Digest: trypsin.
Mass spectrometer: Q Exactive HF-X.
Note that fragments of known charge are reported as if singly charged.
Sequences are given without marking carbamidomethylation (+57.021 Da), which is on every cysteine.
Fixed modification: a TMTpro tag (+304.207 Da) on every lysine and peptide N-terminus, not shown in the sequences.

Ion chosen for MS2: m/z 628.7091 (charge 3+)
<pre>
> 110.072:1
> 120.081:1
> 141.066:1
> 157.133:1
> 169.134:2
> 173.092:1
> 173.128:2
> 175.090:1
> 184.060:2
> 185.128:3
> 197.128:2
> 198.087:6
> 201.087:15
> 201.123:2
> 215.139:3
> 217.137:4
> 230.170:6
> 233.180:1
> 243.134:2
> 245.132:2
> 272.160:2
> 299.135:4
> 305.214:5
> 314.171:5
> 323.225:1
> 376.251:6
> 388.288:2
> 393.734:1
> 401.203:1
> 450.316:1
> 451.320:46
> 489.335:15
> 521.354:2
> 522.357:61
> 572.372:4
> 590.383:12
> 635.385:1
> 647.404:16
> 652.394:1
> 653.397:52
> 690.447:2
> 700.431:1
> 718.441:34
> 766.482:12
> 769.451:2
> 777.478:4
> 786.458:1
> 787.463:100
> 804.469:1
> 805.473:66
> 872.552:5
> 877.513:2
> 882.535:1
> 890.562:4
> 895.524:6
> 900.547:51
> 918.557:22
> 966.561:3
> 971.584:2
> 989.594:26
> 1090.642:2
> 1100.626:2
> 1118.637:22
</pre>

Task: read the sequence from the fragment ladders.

The precursor is at m/z 628.7091, its charge is 3+, and its neutral mass is 1883.105 Da.

For the y series, read from the C-terminus and start from water plus a proton (19.018):
y1 451.320: +432.302 = K(+304.21)
y2 522.357: +71.037 = A
y3 653.397: +131.040 = M
y4 766.482: +113.085 = L/I
y5 895.524: +129.042 = E
y6 966.561: +71.037 = A
From the final y ion to the whole peptide (MH+): 917.55 = residues left unassigned

Reading the b ions from the N-terminus, with a proton (1.007) as the start:
b1 376.251: +375.244 = A with the terminal +304.21
b2 489.335: +113.084 = L/I
b3 590.383: +101.048 = T
b4 647.404: +57.021 = G
b5 718.441: +71.037 = A
b6 805.473: +87.032 = S
b7 918.557: +113.084 = L/I
b8 989.594: +71.037 = A
b9 1118.637: +129.043 = E

Match = AITGASLAEIMAK, mass (calc.) = 1883.105 Da. The masses do not tell L from I, so that choice is not read from the ladders.

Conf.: 99%
Interpreted peaks:
m/z 451.320: y(1)
m/z 522.357: y(2)
m/z 653.397: y(3)
m/z 766.482: y(4)
m/z 895.524: y(5)
m/z 966.561: y(6)
m/z 376.251: b(1)
m/z 489.335: b(2)
m/z 590.383: b(3)
m/z 647.404: b(4)
m/z 718.441: b(5)
m/z 805.473: b(6)
m/z 918.557: b(7)
m/z 989.594: b(8)
m/z 1118.637: b(9)
m/z 635.385: y(3)-H2O
m/z 877.513: y(5)-H2O
m/z 572.372: b(3)-H2O
m/z 700.431: b(5)-H2O
m/z 787.463: b(6)-H2O
m/z 900.547: b(7)-H2O
m/z 971.584: b(8)-H2O
m/z 1100.626: b(9)-H2O
m/z 690.447: a(5)
m/z 777.478: a(6)
m/z 890.562: a(7)
m/z 1090.642: a(9)
m/z 157.133: internal LA-CO
m/z 173.092: internal AE-CO
m/z 173.128: internal SL-CO
m/z 185.128: internal LA
m/z 197.128: internal IT-H2O
m/z 201.087: internal AE
m/z 201.123: internal SL
m/z 215.139: internal IT
m/z 217.137: internal IM-CO
m/z 243.134: internal EI
m/z 245.132: internal IM
m/z 272.160: internal ITG
m/z 314.171: internal LAE
m/z 401.203: internal SLAE
m/z 305.214: intact tag